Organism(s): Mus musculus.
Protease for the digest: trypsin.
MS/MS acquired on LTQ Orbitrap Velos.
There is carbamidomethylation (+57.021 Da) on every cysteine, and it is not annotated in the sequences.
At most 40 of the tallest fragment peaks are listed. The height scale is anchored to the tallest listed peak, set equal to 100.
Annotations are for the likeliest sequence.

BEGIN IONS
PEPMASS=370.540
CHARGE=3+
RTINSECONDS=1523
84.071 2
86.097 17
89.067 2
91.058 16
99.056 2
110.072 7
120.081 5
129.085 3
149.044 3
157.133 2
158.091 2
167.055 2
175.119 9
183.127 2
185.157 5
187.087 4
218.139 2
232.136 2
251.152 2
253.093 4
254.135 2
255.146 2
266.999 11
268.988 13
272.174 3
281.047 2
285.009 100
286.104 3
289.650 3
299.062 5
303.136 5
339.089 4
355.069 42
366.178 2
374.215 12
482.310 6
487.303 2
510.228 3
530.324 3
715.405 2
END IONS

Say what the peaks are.
y1 +R (175.119); y3 +AQ (374.215); y4 +L (487.303); y6 +DL (715.405); b5 (510.228); y1-NH3 (158.091); L/I immonium (86.097); H immonium (110.072)

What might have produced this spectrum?
#1 GSLHDLLAQR: 0.99

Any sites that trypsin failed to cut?
The peptide contains none.